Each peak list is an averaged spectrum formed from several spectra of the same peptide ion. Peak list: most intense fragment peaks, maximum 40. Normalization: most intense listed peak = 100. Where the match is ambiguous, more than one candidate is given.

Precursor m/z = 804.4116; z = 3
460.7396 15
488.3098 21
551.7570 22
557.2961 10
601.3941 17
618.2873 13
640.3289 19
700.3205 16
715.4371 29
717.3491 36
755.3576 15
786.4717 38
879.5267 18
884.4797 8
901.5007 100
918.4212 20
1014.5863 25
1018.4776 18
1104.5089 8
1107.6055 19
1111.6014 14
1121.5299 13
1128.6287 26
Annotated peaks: 488.3098 is y4, 601.3941 is y5, 618.2873 is b5, 700.3205 is b6-NH3, 715.4371 is y6, 717.3491 is b6, 786.4717 is y7, 884.4797 is y8-NH3, 901.5007 is y8, 1014.5863 is y9, 1111.6014 is y10-NH3, 1128.6287 is y10
Rank 1: FVNEQVSSQTYNLDANLSLLR
Estimated probability: 90%
PTMs: none; Residues the ladder does not order: F1-Q5, S7-Y11, S18-R21

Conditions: This one is from Zea mays. Fragmentation used: CID.